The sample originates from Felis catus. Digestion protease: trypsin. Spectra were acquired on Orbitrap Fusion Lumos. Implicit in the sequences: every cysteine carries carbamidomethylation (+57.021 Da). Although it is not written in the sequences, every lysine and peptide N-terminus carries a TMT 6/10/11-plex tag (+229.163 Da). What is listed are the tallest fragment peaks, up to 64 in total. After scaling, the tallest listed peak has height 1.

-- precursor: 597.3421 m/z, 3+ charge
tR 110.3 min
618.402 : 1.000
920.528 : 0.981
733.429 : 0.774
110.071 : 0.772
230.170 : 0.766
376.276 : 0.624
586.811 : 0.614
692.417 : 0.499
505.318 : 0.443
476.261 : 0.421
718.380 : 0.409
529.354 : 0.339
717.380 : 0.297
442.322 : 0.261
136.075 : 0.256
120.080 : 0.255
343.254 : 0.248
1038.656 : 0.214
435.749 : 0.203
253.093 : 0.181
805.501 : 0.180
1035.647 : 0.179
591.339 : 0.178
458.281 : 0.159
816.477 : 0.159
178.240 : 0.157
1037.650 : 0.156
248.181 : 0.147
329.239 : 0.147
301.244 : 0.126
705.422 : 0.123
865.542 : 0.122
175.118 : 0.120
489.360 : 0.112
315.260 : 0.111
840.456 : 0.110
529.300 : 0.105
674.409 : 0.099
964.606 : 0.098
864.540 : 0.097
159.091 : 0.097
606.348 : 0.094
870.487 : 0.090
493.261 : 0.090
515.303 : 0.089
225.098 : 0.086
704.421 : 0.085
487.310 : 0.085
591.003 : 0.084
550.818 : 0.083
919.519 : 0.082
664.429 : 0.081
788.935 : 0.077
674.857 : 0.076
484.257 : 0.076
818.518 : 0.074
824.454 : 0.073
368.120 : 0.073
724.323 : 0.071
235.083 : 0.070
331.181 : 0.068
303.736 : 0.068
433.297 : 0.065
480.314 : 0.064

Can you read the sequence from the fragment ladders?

The precursor ion (m/z 597.3421, charge 3+) has a neutral mass of 1789.004 Da.

We read the y series from the C-terminus, starting from water plus a proton (19.018):
y1 376.276: +357.258 = K(+229.16)
y2 505.318: +129.042 = E
y3 618.402: +113.084 = L/I
y4 733.429: +115.027 = a gap consistent with D
y5 870.487: +137.058 = H
Subtract the last y ion from the whole peptide (MH+): 919.52 = a gap, not read here

b series (read from the N-terminus; start 1.007, a proton):
b1 343.254: +342.247 = L/I with the terminal +229.16
b2 442.322: +99.068 = V
b3 529.354: +87.032 = S
b4 692.417: +163.063 = Y
b5 805.501: +113.084 = L/I
b6 920.528: +115.027 = D

So far the sequence reads LVSYLDH[115.027]LEK, with masses in place of the unread parts. Each L may be isoleucine.

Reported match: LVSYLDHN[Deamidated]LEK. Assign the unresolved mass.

115.027 Da is N[Deamidated], whose residues add up to 115.027.
Whole peptide: calculated 1789.003 Da, measured 1789.004.

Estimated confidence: 0.99
Matched peaks: 110.071: imm. H; 136.075: imm. Y; 225.098: internal DH-CO; 230.170: intact tag; 253.093: internal DH; 315.260: a1; 343.254: b1; 368.120: internal DHN[Deamidated]; 376.276: y1; 435.749: y5²⁺; 442.322: b2; 484.257: y6-H2O²⁺; 487.310: y2-H2O; 493.261: y6²⁺; 505.318: y2; 529.300: b7²⁺; 529.354: b3; 586.811: b8²⁺; 591.339: prec-H2O³⁺; 618.402: y3; 674.409: b4-H2O; 674.857: y9²⁺; 692.417: b4; 733.429: y4; 805.501: b5; 870.487: y5; 920.528: b6